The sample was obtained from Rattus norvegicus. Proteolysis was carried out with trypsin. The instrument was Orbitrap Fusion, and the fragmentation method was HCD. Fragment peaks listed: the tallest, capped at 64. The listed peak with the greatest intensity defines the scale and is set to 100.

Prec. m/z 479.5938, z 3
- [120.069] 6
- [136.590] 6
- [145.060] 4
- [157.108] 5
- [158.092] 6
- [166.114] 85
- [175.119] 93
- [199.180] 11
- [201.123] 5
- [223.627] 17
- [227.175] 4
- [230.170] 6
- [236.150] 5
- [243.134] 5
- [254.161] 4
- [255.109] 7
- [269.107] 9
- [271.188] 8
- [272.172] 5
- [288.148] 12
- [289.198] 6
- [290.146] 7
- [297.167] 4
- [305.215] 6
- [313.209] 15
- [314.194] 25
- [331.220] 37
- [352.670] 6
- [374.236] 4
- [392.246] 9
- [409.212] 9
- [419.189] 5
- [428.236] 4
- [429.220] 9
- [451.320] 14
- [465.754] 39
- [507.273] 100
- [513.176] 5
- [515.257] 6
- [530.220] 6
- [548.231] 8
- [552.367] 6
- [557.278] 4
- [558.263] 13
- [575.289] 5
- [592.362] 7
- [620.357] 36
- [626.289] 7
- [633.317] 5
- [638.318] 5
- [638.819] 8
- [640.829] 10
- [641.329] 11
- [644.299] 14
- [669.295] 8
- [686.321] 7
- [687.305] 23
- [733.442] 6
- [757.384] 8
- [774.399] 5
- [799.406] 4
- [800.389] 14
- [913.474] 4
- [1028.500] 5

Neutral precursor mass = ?
The neutral mass is 1435.760 Da, from (m/z − 1.00728) × 3.

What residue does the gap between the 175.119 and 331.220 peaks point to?
Measured gap 156.101 versus residue mass 156.101: a match to arginine (R).

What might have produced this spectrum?
[TMTpro]-SDLLEEDRR, confident

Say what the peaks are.
507.273 [b2] | 175.119 [y1] | 166.114 [y2^2] | 465.754 [y7^2] | 331.220 [y2] | 620.357 [b3] | 314.194 [y2-NH3] | 687.305 [y5-NH3] | 223.627 [y3^2] | 313.209 [y2-H2O] | 800.389 [y6-NH3] | 558.263 [y4-NH3] | 288.148 [y4^2] | 199.180 [int LL-CO] | 429.220 [y3-NH3] | 409.212 [y6^2] | 392.246 [b1] | 592.362 [a3] | 686.321 [y5-H2O] | 158.092 [y1-NH3] | 305.215 [intact tag] | 530.220 [int EEDR] | 733.442 [b4] | 352.670 [y5^2] | 243.134 [int LE] | 157.108 [y1-H2O] | 575.289 [y4] | 1028.500 [y8-NH3] | 227.175 [int LL] | 799.406 [y6-H2O] | 428.236 [y3-H2O] | 913.474 [y7-NH3] | 557.278 [y4-H2O]

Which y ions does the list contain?
y1, y2, y3, y4, y5, y6 and y7.

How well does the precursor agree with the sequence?
Error in ppm: +0.3 (calculated m/z 479.5937).

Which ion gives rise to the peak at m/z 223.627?
It is y3^2 at m/z 223.627: the last 3 residues (DRR), charge 2+.